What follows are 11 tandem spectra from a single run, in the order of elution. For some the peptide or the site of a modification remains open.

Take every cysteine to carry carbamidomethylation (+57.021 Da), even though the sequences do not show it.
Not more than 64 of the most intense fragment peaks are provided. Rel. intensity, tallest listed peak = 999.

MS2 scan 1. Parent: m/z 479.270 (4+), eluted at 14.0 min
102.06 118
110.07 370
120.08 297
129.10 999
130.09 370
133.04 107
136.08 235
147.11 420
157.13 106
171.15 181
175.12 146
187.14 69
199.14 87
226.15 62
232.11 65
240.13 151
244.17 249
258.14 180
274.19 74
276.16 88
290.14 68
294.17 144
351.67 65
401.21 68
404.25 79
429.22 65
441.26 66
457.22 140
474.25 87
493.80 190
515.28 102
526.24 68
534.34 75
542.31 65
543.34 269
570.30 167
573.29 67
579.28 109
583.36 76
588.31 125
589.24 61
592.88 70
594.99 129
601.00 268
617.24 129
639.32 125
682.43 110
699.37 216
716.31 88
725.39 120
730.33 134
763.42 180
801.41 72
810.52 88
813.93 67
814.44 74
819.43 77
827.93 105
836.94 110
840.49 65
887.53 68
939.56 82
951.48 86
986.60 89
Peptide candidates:
* IGRNECVVVIRVDKEK: 99%
Cleavages seen: 10 of 15
Interpreted peaks:
imm. E 102.06
y1-H2O 129.10
y1-NH3 130.09
imm. C(cam) 133.04
y1 147.11
y2-H2O 258.14
y2 276.16
y3 404.25
b4 441.26
internal GRNE 457.22
y8++ 493.80
y9-H2O++ 534.34
y9++ 543.34
b5 570.30
y10++ 592.88
y15+++ 601.00
b6 730.33
y7 887.53
y8 986.60

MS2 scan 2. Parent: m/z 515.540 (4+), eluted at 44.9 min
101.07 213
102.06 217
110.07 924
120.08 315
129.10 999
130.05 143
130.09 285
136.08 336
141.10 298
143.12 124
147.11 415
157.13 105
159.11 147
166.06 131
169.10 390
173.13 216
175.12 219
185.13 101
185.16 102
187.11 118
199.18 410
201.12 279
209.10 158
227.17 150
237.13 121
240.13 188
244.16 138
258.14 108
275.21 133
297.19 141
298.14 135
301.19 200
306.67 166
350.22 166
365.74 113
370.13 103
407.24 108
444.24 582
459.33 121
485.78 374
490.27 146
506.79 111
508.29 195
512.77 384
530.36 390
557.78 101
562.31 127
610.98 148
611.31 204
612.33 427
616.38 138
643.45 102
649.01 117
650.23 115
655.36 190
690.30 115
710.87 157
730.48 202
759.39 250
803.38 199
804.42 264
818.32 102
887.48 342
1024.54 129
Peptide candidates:
* VLHASLQSVVHKEESLGPK with an M+1 precursor: 90%
Cleavages seen: 10 of 18
Interpreted peaks:
imm. Q 101.07
imm. E 102.06
imm. H 110.07
y1-H2O 129.10
y1-NH3 130.09
y1 147.11
a2 185.16
internal SLG-H2O 240.13
y2 244.16
internal SLG 258.14
y3 301.19
y6-H2O++ 306.67
b3 350.22
y8++ 444.24
b5-H2O 490.27
b5 508.29
y9++ 512.77
y10++ 562.31
y6-H2O 612.33
y12++ 655.36
y13-NH3++ 710.87
y7 759.39
y8 887.48
y9 1024.54

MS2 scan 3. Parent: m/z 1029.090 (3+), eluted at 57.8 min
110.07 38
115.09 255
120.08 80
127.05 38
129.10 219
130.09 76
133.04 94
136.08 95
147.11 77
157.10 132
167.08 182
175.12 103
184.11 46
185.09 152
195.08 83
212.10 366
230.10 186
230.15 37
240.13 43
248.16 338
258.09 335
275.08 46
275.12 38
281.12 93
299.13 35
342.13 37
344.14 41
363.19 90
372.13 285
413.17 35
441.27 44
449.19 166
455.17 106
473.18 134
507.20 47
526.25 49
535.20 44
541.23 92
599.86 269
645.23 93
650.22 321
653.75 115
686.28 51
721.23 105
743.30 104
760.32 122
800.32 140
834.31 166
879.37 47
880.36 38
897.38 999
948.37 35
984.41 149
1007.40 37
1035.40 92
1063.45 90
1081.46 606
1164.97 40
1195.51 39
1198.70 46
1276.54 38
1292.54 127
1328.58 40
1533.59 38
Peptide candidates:
* GDPCNTICCREDLNSPNPSPGGCYDTK with an M+1 precursor: 65%
* GDPCNTICCREDLN[+0.9840]SPNPSPGGCYDTK: 20%
Deamidation and a 13C precursor both add about 1 Da.
Interpreted peaks (top candidate):
y1-H2O 129.10
y1-NH3 130.09
imm. C(cam) 133.04
imm. Y 136.08
y1 147.11
internal SP-CO 157.10
internal SP-H2O 167.08
internal PN-CO 184.11
internal SP 185.09
internal PN 212.10
internal PC-CO 230.10
y2-H2O 230.15
y2 248.16
internal PC 258.09
internal CN 275.08
internal NSP-H2O 281.12
internal NSP 299.13
y3 363.19
internal PCN 372.13
y8++ 449.19
internal PCNT 473.18
y4 526.25
internal TICC 535.20
y10++ 541.23
b6 645.23
internal PGGCYD 650.22
y5 686.28
y6 743.30
y7 800.32
y8-H2O 879.37
y8-NH3 880.36
y8 897.38
y9 984.41
y10-H2O 1063.45
y10 1081.46
y11 1195.51
y12 1292.54

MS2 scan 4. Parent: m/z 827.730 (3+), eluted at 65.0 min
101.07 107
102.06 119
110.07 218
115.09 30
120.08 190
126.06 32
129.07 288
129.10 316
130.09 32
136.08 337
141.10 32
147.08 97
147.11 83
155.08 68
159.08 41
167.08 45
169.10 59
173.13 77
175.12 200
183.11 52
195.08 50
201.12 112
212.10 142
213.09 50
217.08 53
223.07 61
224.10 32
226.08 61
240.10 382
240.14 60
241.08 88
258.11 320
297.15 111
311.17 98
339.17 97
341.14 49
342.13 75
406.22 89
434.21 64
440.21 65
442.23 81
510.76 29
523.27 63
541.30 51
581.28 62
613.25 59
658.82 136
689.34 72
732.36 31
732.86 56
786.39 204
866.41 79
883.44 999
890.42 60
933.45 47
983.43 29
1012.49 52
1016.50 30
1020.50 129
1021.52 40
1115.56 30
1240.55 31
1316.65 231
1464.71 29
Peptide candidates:
* EQVTGTSSEVFPAQHPPPSGICR: 90%
Cleavages seen: 10 of 22
Interpreted peaks:
imm. Q 101.07
a1 102.06
imm. H 110.07
imm. F 120.08
internal PA-CO 141.10
internal TG 159.08
internal PA 169.10
internal VT-CO 173.13
y1 175.12
internal VT-H2O 183.11
internal VT 201.12
internal SE 217.08
b2-H2O 240.10
b2-NH3 241.08
b2 258.11
internal PAQ 297.15
b3-H2O 339.17
internal PAQH 434.21
b4-H2O 440.21
y8++ 442.23
y9++ 510.76
y12++ 658.82
y6 689.34
y13++ 732.36
y7 786.39
y8 883.44
y17++ 933.45
y19++ 1012.49
y9 1020.50
y12 1316.65

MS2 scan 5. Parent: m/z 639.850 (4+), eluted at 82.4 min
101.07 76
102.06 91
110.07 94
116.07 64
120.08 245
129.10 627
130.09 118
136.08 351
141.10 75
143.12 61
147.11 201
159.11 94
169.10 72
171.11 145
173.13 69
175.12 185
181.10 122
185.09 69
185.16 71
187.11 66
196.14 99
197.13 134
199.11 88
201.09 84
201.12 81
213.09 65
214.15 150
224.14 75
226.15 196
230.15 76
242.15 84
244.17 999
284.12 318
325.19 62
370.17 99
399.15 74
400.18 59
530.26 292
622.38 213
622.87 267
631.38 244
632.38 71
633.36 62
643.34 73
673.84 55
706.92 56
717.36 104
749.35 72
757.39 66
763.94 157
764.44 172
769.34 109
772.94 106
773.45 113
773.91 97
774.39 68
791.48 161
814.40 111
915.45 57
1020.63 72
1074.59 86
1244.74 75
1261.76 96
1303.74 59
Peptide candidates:
* QLTKPRPVILDPADPTGNLGGGDPK: 90%
Cleavages seen: 10 of 24
Interpreted peaks:
a1 101.07
y1-H2O 129.10
y1-NH3 130.09
internal PA-CO 141.10
internal LG-CO 143.12
y1 147.11
internal PA 169.10
internal LG 171.11
internal PT-H2O 181.10
internal DP-CO 185.09
internal PV 197.13
internal PT 199.11
internal DP 213.09
a2 214.15
b2-H2O 224.14
y2-H2O 226.15
internal TK 230.15
b2 242.15
y2 244.17
internal DPA 284.12
b3-H2O 325.19
internal PTGN 370.17
internal DPAD 399.15
y6 530.26
b11-H2O++ 622.38
b11-NH3++ 622.87
b11++ 631.38
y7 643.34
b13-NH3++ 706.92
y8 757.39
b14-H2O++ 763.94
b14-NH3++ 764.44
b14++ 772.94
b14++ isotope 773.45
y9 814.40
y10 915.45
b11-NH3 1244.74
b11 1261.76

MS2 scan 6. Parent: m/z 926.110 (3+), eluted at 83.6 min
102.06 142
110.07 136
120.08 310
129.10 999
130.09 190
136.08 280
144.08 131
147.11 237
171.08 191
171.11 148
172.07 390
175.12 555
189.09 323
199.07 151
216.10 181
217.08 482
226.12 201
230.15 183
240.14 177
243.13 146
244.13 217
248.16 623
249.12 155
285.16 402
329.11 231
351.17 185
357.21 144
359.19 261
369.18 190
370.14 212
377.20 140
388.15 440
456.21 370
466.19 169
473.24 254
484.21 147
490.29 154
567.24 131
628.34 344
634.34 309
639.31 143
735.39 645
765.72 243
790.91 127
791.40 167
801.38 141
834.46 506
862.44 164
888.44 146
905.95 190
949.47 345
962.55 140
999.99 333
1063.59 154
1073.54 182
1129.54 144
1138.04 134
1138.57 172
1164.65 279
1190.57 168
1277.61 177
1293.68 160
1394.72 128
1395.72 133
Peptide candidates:
* SENGLEFTSSGSANTETTKVTGSLETK with an M+1 precursor: 90%
Cleavages seen: 20 of 26
Interpreted peaks:
imm. E 102.06
imm. F 120.08
y1-H2O 129.10
y1-NH3 130.09
internal NG-CO 144.08
y1 147.11
internal GL 171.11
internal NG 172.07
a2 189.09
b2-H2O 199.07
internal NT 216.10
b2 217.08
y2-H2O 230.15
internal LE 243.13
y2 248.16
internal FT 249.12
internal NGL 285.16
y3-H2O 359.19
b4-H2O 370.14
y3 377.20
b4 388.15
b5-NH3 484.21
y4 490.29
y6 634.34
y7 735.39
y8 834.46
y17++ 862.44
y18++ 905.95
y19++ 949.47
y9 962.55
y20++ 999.99
y10 1063.59
y21++ 1073.54
y22-NH3++ 1129.54
y22++ 1138.04
y11 1164.65
y12 1293.68
y13 1394.72
y13 isotope 1395.72

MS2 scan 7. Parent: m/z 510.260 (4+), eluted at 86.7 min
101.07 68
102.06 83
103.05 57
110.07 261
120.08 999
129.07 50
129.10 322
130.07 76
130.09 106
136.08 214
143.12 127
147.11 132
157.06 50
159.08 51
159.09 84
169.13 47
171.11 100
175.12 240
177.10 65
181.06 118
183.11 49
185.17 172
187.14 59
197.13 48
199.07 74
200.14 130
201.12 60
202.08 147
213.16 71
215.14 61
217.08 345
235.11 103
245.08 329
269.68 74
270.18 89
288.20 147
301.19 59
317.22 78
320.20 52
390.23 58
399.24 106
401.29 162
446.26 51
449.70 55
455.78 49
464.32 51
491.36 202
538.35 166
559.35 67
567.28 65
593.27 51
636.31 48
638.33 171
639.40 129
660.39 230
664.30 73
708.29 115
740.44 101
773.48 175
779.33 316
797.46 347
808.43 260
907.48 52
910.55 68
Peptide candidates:
* AGSRYEDFSNLGTTHLLR with an M+1 precursor: 90%
Cleavages seen: 11 of 17
Interpreted peaks:
a2 101.07
imm. E 102.06
imm. H 110.07
imm. F 120.08
b2 129.07
imm. Y 136.08
internal LG-CO 143.12
internal GT 159.08
internal LG 171.11
y1 175.12
internal SN 202.08
internal ED-CO 217.08
internal FS 235.11
internal ED 245.08
y4++ 269.68
y4++ isotope 270.18
y2 288.20
y5++ 320.20
y7-H2O++ 390.23
y7++ 399.24
y3 401.29
y8++ 455.78
y4 538.35
a6 636.31
y5 639.40
b6 664.30
y6 740.44
b7 779.33
y7 797.46
y8 910.55

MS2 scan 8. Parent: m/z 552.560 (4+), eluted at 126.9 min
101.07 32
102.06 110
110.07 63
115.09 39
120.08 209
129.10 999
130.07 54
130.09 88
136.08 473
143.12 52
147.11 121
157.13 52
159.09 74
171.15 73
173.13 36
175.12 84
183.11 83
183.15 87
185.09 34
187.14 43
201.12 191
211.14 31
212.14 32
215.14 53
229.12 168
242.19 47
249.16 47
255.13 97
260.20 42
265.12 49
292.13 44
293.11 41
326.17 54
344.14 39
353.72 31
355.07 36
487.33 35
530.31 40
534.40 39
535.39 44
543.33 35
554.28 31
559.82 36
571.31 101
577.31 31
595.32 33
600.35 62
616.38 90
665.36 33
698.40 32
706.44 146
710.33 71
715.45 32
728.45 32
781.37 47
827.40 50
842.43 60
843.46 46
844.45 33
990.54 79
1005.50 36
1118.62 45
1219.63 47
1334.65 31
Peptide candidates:
* KVVEDIEYLKFDKGPWLK: 99%
Cleavages seen: 8 of 17
Interpreted peaks:
imm. E 102.06
imm. F 120.08
y1-H2O 129.10
y1-NH3 130.09
imm. Y 136.08
y1 147.11
imm. W 159.09
b2-NH3 211.14
y2-H2O 242.19
y2 260.20
internal VED 344.14
y4 543.33
b5-NH3 554.28
y9++ 559.82
b5 571.31
y5 600.35
y6 728.45
y8 990.54

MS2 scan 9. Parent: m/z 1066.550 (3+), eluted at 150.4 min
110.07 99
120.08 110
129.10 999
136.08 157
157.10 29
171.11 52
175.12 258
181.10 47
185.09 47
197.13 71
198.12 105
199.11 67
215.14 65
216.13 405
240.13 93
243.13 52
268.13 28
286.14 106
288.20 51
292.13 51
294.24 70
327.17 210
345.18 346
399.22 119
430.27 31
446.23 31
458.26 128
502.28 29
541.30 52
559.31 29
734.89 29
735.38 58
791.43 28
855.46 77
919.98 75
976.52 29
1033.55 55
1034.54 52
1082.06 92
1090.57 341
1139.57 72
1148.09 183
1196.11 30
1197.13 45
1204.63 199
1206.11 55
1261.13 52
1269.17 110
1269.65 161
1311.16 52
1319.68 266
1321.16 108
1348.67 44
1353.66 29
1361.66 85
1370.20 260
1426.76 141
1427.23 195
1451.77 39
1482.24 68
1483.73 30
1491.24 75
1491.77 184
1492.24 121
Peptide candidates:
* SKELTTEIDNNIEQISSYKSEITELRR with an M+1 precursor: 90%
Cleavages seen: 16 of 26
Interpreted peaks:
imm. Y 136.08
y1 175.12
internal LT-H2O 197.13
b2-H2O 198.12
b2-NH3 199.11
internal LT 215.14
b2 216.13
internal EL 243.13
b3-H2O 327.17
b3 345.18
a4 430.27
b4 458.26
y8++ 502.28
b5-H2O 541.30
b5 559.31
y12++ 734.89
y13++ 791.43
y14++ 855.46
y15++ 919.98
y16++ 976.52
y17++ 1033.55
y18-NH3++ 1082.06
y18++ 1090.57
y19-NH3++ 1139.57
y19++ 1148.09
y20-NH3++ 1196.11
y20++ 1204.63
y21++ 1269.17
y22-NH3++ 1311.16
y22++ 1319.68
y23-NH3++ 1361.66
y23++ 1370.20
y24++ 1426.76
y12-NH3 1451.77
y25-H2O++ 1482.24
y25++ 1491.24

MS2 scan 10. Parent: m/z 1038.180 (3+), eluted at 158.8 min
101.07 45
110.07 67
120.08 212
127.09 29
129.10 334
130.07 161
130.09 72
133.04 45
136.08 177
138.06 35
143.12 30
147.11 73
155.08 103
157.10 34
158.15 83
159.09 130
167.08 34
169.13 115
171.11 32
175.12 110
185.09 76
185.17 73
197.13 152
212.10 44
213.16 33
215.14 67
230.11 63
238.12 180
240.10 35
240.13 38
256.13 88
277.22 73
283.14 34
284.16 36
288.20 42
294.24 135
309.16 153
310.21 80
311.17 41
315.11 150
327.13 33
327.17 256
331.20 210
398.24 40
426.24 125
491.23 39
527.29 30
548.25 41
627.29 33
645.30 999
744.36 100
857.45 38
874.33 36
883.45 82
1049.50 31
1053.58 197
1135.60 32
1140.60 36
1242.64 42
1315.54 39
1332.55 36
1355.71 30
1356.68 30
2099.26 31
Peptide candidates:
* QEKADTQDEWTPGTAVLTSPVLVPGCPSK with an M+1 precursor: 85%
Cleavages seen: 10 of 28
Interpreted peaks:
a1 101.07
y1-H2O 129.10
y1-NH3 130.09
imm. C(cam) 133.04
y1 147.11
y3-H2O++ 157.10
imm. W 159.09
b3-NH3++ 185.09
a2 230.11
internal TPG-H2O 238.12
b2-H2O 240.10
internal TPG 256.13
internal SPV 284.16
internal PVL 310.21
internal PGC 315.11
internal PGTA 327.17
y3 331.20
internal PGTAV 426.24
y4 491.23
y10++ 527.29
y5 548.25
y6-H2O 627.29
y6 645.30
y7 744.36
y8 857.45
y10 1053.58
y11 1140.60
b11-NH3 1315.54
b11 1332.55

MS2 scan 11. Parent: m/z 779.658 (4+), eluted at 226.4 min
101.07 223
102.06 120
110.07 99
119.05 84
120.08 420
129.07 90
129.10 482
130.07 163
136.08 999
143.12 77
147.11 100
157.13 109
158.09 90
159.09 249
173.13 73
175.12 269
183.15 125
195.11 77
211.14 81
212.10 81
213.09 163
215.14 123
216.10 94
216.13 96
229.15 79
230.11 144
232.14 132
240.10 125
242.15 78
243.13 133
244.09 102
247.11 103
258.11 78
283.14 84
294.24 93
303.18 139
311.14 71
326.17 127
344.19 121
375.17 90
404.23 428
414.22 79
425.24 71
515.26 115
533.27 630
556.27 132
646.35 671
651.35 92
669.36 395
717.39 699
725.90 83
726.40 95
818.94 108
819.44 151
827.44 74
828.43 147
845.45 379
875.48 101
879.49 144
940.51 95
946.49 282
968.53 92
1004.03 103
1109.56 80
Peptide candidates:
* KSQPDLPISKIDQWLEQYTQAIETAGR: 99%
Cleavages seen: 18 of 26
Interpreted peaks:
imm. Q 101.07
imm. E 102.06
internal AG 129.07
imm. Y 136.08
y1-NH3 158.09
imm. W 159.09
y1 175.12
internal LP-CO 183.15
internal LP 211.14
internal TQ-H2O 212.10
internal PD 213.09
internal LE-CO 215.14
internal SQ 216.10
b2 216.13
internal TQ 230.11
y2 232.14
internal EQ-H2O 240.10
internal LE 243.13
internal DQ 244.09
internal EQ 258.11
y3 303.18
b6-H2O++ 326.17
b3 344.19
y4 404.23
y8-H2O++ 414.22
y5-H2O 515.26
y5 533.27
b5 556.27
y6 646.35
b6-H2O 651.35
b6 669.36
y7 717.39
b13++ 725.90
b13++ isotope 726.40
b14++ 818.94
b14++ isotope 819.44
y8-H2O 827.44
y8-NH3 828.43
y8 845.45
b15++ 875.48
b8 879.49
y9 946.49
b17++ 1004.03
y10 1109.56

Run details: The sample material stems from Homo sapiens. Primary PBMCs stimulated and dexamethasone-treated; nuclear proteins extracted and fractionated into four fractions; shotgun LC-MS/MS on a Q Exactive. The sample: material: peripheral blood mononuclear cells; treatment: inflammatory stimulation plus dexamethasone; extract: nuclear proteins; method: Q Exactive LC-MS/MS. Digested with trypsin. Fragmented using HCD.